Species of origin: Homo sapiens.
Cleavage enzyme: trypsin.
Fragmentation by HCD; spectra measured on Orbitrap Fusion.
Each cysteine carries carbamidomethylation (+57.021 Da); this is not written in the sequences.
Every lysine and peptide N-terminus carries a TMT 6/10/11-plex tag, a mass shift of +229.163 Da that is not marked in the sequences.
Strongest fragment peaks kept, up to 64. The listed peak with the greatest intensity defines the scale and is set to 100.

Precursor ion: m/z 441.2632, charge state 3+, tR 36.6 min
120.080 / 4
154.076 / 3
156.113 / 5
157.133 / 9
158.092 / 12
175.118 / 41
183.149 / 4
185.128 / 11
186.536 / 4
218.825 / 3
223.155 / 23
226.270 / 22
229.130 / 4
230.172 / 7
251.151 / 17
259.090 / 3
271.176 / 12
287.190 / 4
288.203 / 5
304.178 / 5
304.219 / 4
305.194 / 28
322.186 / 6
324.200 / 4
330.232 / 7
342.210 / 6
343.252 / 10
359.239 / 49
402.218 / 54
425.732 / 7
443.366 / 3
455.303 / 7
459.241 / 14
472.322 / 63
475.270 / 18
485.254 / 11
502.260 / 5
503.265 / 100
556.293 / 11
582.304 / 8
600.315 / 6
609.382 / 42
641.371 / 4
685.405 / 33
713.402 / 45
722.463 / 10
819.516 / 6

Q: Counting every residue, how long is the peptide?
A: The peptide is 10 residues long.

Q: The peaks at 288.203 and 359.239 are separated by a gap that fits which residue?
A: A residue mass of 71.037, that of alanine (A), matches the observed gap of 71.036.

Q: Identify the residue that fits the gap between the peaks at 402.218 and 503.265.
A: The separation is 101.047, consistent with threonine (T) at residue mass 101.048.

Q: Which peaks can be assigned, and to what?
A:
mz,ion
157.133,int. IA-CO
158.092,y(1)-NH3
175.118,y(1)
185.128,int. IA
223.155,int. LH-CO
230.172,intact tag
251.151,int. LH
271.176,y(2)-NH3
287.190,b(1)
288.203,y(2)
305.194,y(5)^2
322.186,int. HIA
342.210,y(3)-NH3
359.239,y(3)
402.218,b(2)
425.732,b(6)^2
472.322,y(4)
475.270,a(3)
485.254,b(3)-H2O
503.265,b(3)
582.304,b(4)-H2O
600.315,b(4)
609.382,y(5)
685.405,a(5)
713.402,b(5)
722.463,y(6)
819.516,y(7)

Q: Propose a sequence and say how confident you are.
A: GDTPLHIAIR
ID confidence: 0.99
Next best: -

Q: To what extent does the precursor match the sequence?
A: Theoretical m/z 441.2645; mass error -2.9 ppm.

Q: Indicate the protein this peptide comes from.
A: Kinase D-interacting substrate of 220 kDa (KIDINS220, Q9ULH0), residues 368 to 377.